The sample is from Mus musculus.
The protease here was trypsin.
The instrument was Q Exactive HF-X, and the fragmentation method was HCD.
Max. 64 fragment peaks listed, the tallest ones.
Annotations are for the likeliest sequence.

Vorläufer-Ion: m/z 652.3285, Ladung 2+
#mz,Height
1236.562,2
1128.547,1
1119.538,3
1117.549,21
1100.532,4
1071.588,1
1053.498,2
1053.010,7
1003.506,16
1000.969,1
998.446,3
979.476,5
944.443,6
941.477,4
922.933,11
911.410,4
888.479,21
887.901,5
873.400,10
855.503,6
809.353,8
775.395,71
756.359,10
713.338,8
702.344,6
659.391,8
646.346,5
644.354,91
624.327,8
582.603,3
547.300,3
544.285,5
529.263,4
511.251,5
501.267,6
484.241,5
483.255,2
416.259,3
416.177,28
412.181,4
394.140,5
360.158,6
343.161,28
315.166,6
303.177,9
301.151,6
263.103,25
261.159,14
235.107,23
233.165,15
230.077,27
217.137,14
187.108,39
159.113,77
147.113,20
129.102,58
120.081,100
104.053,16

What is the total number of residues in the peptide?
Residue count: 12.

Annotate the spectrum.
104.053 immonium M, 159.113 a2, 187.108 b2, 230.077 internal-ND, 301.151 b3, 303.177 y3, 343.161 internal-NDI, 360.158 internal-DIM, 416.177 b4, 416.259 y4, 501.267 a5, 511.251 b5-H2O, 529.263 b5, 547.300 y5, 644.354 y6, 775.395 y7, 888.479 y8, 1003.506 y9, 1100.532 y10-NH3, 1117.549 y10

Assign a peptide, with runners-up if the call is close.
SVNDIMPMIGAR [0.99]

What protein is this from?
PAN2-PAN3 deadenylation complex subunit Pan3 (Pan3, Q640Q5), residues 741 to 752.

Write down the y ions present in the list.
y3, y4, y5, y6, y7, y8, y9 and y10.